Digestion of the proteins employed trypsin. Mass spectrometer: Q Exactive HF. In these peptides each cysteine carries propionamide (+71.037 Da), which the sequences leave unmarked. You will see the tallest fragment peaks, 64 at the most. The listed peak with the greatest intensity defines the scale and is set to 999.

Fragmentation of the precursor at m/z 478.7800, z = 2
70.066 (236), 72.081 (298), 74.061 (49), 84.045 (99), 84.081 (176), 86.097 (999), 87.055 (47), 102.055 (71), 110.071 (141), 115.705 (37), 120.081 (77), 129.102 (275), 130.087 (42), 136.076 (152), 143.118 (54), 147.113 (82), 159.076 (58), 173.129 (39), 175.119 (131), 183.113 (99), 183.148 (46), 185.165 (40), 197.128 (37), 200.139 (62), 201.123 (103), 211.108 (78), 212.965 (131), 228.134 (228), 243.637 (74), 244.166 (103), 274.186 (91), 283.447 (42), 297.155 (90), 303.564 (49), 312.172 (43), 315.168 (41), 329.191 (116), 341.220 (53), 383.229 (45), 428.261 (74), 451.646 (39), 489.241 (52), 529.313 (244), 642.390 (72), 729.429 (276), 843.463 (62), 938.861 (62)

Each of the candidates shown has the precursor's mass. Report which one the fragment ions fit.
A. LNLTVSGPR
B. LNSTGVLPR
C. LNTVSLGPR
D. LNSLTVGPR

Answer: D
Per candidate, the matched b and y ions number 6 for A, 6 for B, 6 for C and 9 for D.

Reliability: near certain, 99%
What each peak is: 70.066: Imm-P, 72.081: Imm-V, 74.061: Imm-T, 86.097: Imm-L/I, 87.055: Imm-N, 173.129: internal SL-CO, 175.119: y(1), 183.113: internal SL-H2O, 200.139: a(2), 201.123: internal SL, 211.108: b(2)-NH3, 228.134: b(2), 297.155: b(3)-H2O, 312.172: y(3)-NH3, 315.168: b(3), 329.191: y(3), 428.261: y(4), 529.313: y(5), 642.390: y(6), 729.429: y(7), 843.463: y(8)